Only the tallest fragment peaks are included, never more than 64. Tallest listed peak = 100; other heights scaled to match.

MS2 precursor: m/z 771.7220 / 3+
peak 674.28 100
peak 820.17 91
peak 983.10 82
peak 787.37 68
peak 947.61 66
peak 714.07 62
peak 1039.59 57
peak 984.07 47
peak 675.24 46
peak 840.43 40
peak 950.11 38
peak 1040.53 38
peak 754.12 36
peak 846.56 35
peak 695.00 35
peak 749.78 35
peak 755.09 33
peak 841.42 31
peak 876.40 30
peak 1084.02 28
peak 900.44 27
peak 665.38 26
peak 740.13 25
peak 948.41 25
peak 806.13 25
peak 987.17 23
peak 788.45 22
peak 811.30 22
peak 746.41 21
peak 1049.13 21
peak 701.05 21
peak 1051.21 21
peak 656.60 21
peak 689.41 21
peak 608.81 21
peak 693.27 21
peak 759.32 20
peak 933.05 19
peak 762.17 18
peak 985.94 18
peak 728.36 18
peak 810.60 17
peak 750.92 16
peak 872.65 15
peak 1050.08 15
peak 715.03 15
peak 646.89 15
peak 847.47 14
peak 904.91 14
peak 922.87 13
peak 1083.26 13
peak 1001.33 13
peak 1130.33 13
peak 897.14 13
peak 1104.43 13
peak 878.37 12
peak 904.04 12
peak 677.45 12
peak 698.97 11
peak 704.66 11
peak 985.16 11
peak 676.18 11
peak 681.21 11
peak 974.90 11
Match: FSIASDYRLEEDVLPEMGIK via the M+1 peak, 0.90
PTMs: none
Neutral mass: 2312.144 Da (M+1 peak)
Order not shown by the fragments: Y7-E11, P15-E16, M17-K20
Interpreted peaks:
- 674.28: y6
- 820.17: b14^2
- 983.10: y17^2
- 787.37: y7
- 947.61: y16^2
- 714.07: b12^2
- 1039.59: y18^2
- 675.24: y6 iso1
- 846.56: y14^2
- 788.45: y7 iso1
- 656.60: b11^2
- 933.05: b16^2
- 1083.26: y19^2
- 904.04: y15^2

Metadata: Proteins were proteolysed with trypsin. MS2 fragmentation method: CID. Fragment masses are of low resolution, good to about 0.5 m/z.